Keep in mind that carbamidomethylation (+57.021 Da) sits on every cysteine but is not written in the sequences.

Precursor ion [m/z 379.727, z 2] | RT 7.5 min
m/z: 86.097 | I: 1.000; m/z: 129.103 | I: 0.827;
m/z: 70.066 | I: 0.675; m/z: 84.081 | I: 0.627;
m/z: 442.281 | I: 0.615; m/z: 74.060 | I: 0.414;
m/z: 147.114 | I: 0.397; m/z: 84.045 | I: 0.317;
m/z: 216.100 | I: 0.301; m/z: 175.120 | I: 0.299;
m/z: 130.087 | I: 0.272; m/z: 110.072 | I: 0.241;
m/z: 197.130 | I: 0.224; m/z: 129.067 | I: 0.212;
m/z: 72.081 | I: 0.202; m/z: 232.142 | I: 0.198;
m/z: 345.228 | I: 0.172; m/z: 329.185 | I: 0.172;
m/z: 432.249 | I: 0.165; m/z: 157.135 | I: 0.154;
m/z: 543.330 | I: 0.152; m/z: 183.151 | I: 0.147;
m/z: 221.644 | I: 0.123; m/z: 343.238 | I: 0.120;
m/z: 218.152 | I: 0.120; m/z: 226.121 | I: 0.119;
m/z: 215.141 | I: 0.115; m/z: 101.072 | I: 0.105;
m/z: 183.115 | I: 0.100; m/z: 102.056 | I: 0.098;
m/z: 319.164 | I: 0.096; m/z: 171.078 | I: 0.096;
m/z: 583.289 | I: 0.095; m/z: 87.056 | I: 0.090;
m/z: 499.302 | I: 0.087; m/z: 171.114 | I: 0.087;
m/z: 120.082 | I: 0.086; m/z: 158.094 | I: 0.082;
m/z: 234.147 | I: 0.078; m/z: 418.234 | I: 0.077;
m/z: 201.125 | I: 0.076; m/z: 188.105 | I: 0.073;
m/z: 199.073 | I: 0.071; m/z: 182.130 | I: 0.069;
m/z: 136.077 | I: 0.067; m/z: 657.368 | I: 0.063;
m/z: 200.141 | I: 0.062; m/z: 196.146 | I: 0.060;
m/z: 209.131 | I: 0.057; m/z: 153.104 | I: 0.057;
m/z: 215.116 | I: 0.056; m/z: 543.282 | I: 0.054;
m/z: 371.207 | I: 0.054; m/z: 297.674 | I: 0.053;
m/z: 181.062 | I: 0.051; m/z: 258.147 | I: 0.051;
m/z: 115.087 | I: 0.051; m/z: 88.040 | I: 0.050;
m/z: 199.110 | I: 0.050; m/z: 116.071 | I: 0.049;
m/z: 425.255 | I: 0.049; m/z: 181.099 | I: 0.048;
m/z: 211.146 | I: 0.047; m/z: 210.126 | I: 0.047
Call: QVIAEAK (80%)
Ions assigned: y1 at 147.114, y2 at 218.152, y4 at 418.234, y1-18 at 129.103, y1-17 at 130.087, y2-17 at 201.125, y3-18 at 329.185, b2-18 at 210.126, a1 at 101.072, a2 at 200.141, prec-17^2+ at 371.207, immonium V at 72.081, immonium E-18 at 84.045, immonium K-17 at 84.081, immonium L/I at 86.097, immonium E at 102.056

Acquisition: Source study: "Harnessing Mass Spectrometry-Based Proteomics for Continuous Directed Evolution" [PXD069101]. The material is from Saccharomyces cerevisiae. Recorded for this sample: method: nano C18 LC, Orbitrap Fusion DDA, label-free. The digestion used trypsin. The peptide ions were fragmented by HCD.